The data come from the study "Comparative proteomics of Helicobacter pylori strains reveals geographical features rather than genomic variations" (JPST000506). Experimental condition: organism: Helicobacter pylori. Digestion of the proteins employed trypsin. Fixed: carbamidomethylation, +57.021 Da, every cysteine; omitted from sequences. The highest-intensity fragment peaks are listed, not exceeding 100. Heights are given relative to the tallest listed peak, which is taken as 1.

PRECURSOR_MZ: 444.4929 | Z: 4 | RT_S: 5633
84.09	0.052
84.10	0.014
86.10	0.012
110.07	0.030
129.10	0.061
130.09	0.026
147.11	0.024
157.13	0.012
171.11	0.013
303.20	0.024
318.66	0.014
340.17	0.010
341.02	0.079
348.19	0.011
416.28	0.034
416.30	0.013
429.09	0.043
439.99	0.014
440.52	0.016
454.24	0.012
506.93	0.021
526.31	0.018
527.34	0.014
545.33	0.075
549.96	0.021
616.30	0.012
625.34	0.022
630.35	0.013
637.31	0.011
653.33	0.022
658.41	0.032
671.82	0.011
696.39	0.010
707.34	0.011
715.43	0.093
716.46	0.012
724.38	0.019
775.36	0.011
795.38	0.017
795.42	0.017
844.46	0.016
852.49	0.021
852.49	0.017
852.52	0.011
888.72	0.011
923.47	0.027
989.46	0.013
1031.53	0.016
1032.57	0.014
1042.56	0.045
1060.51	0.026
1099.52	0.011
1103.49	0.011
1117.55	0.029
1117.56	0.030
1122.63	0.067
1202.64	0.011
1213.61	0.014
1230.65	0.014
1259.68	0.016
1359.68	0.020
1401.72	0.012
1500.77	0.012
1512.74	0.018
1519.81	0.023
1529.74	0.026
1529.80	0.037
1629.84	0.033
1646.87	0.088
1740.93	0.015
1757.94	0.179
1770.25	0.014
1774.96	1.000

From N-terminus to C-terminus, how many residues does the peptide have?
Residues: 17.

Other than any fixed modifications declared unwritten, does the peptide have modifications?
Modifications to report: none.

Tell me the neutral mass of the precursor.
With 1.00728 as the proton mass, (m/z − 1.00728) × 4 = 1773.942 Da.

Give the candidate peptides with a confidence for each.
KKGSDHAAQHGIELGVK
P(correct): 99%
Runners-up: none close

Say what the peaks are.
y1 +K (147.11) | y3 +GV (303.20) | y4 +L (416.28) | y5 +E (545.33) | y6 +I (658.41) | y7 +G (715.43) | y8 +H (852.49) | y10^2+ +AQ (526.31) | y11 +A (1122.63) | y12 +H (1259.68) | y12^2+ (630.35) | y15^3+ +GSD (506.93) | y16 +K (1646.87) | b2^2+ +KK (129.10) | b6 (653.33) | b7 +A (724.38) | b8 +A (795.42) | b9 +Q (923.47) | b10 +H (1060.51) | b11 +G (1117.55) | b12 +I (1230.65) | b13 +E (1359.68) | b15 +LG (1529.80) | y1-17 (130.09) | y15-18 (1500.77) | y16-17 (1629.84) | b6-17^2+ (318.66) | b7-17 (707.34) | b11-18 (1099.52) | b12-17 (1213.61) | b13-17^2+ (671.82) | b15-17 (1512.74) | a6 (625.34) | a7 (696.39) | a12 (1202.64) | precursor-18^4+ (439.99) | precursor (1774.96) | immonium L/I (86.10) | immonium H (110.07)

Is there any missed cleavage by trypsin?
Yes, 2; the enzyme did not cut after K1 and K2.

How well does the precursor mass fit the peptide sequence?
The calculated value is m/z 444.4944, and the resulting error is -3.4 ppm.

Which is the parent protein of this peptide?
BabA (babA, A0A0A8TVY3, Helicobacter pylori), residues 702 to 718 (other genes whose proteins hold it: 10).